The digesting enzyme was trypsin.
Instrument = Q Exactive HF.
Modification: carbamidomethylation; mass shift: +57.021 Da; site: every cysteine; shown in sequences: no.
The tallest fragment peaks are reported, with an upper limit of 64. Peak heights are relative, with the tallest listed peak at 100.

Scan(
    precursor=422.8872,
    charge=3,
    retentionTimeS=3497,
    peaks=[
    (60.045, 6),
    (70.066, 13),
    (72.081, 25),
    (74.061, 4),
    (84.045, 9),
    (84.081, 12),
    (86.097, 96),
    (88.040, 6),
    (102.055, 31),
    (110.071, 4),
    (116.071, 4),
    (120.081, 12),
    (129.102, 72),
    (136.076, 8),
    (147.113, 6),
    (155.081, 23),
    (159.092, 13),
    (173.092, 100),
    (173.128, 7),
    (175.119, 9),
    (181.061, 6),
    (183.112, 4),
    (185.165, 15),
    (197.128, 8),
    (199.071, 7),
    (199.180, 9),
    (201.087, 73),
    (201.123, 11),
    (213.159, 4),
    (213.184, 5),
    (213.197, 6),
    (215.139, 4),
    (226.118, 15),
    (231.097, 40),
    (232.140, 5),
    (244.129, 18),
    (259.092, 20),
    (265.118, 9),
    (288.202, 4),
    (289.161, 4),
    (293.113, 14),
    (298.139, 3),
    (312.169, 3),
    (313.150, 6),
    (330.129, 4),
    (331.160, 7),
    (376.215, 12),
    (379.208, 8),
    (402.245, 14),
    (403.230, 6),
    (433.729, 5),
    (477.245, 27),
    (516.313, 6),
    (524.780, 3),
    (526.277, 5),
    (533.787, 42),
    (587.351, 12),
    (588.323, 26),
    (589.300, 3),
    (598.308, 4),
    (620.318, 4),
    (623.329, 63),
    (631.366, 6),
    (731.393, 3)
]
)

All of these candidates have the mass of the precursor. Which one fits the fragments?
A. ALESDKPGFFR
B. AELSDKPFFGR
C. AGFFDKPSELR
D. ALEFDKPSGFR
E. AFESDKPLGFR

B
Count the b and y ions that match: 8 for A, 12 for B, 3 for C, 4 for D and 4 for E.

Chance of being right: 99%
Fragment assignments:
* 175.12 = y1 +R
* 232.14 = y2 +G
* 379.21 = y3 +F
* 526.28 = y4 +F
* 623.33 = y5 +P
* 312.17 = y5^2
* 376.22 = y6^2 +K
* 433.73 = y7^2 +D
* 477.25 = y8^2 +S
* 533.79 = y9^2 +L
* 598.31 = y10^2 +E
* 201.09 = b2 +AE
* 524.78 = y9-H2O^2
* 589.30 = y10-H2O^2
* 173.09 = a2
* 173.13 = internal-LS-CO
* 183.11 = internal-LS-H2O
* 201.12 = internal-LS
* 244.13 = internal-DK
* 313.15 = internal-SDK-H2O
* 331.16 = internal-SDK
* 60.05 = imm(S)
* 70.07 = imm(P)
* 84.05 = imm(E-H2O)
* 84.08 = imm(K-NH3)
* 86.10 = imm(L/I)
* 88.04 = imm(D)
* 102.06 = imm(E)
* 120.08 = imm(F)